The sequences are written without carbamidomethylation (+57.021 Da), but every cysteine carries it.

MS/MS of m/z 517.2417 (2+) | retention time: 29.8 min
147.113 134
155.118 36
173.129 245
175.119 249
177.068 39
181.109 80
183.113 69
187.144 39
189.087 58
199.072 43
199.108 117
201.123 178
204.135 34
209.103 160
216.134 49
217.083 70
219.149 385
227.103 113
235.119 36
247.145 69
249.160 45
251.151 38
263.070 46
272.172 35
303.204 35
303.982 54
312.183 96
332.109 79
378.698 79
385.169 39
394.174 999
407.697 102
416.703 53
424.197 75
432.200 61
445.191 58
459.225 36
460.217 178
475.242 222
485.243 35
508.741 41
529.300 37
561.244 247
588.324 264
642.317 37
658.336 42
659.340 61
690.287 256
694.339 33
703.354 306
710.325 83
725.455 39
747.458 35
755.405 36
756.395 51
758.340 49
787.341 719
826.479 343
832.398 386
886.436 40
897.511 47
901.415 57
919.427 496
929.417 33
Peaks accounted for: y1 +R (175.119); y2 +P (272.172); y3 +C (432.200); y4 +E (561.244); y5 +E (690.287); y6 +P (787.341); y6 2+ (394.174); b2 +FV (247.145); y6-H2O 2+ (385.169); a2 (219.149)
Candidates, best first:
* FVPEECPR: secure
Modifications: only the fixed ones; Calculated mass: 1032.4699 Da; Precursor mass error: -1.0 ppm; Intensity explained: 37%; Bond coverage: 6 of 7; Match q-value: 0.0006; From protein: Peptidyl-prolyl cis-trans isomerase FKBP9 (FKBP9, Q2KJC8); Location: 46-53; Protein's organism: Bos taurus

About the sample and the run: Sample origin: Bos taurus. Digestion protease: trypsin. Mass spectrometer: Q Exactive. Fragmentation method: HCD.